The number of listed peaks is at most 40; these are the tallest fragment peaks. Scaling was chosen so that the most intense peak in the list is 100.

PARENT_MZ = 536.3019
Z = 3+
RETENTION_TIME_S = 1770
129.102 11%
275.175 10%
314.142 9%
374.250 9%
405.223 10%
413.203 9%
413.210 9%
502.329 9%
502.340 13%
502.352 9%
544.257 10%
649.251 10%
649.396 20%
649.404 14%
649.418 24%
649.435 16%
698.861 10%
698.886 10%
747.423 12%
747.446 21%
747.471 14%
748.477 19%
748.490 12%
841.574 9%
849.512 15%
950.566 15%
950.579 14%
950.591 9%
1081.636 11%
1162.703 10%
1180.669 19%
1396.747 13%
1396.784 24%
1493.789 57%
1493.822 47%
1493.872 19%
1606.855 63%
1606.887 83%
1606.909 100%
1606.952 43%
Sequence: LPTDVMTTVFKVGAK
Posterior probability: 99%
Precursor error: +2.4 ppm
Intensity explained: 42%
Bonds covered: 11 of 14
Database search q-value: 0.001
Protein: Leucyl-cystinyl aminopeptidase (LNPEP, Q9UIQ6)
Location: 855-869
Species: Homo sapiens
Observed mass: 1605.884 Da
Identified fragments: y3 (275.175), y4 (374.250), y5 (502.340), y6 (649.404), y7 (748.477), y8 (849.512), y9 (950.566), y10 (1081.636), y11 (1180.669), y13 (1396.747), y13^2+ (698.886), y14 (1493.789), y14^2+ (747.423), y1-H2O (129.102), y11-H2O (1162.703), precursor (1606.909), internal PTD (314.142), internal PTDV (413.203)

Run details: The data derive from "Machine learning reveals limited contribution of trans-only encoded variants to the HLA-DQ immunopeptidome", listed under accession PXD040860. The sample was obtained from Homo sapiens. Sample conditions: run type: fraction series; strain: IHW09075; material: HLA-homozygous B lymphoblastoid cells; medium: RPMI with 15% fetal bovine serum and sodium pyruvate; extract: HLA-DQ-bound peptides (SPVL3 antibody affinity eluate); fraction: RP-HPLC fraction 23. Enzyme field: none; sample not digested. The data come from TripleTOF 5600.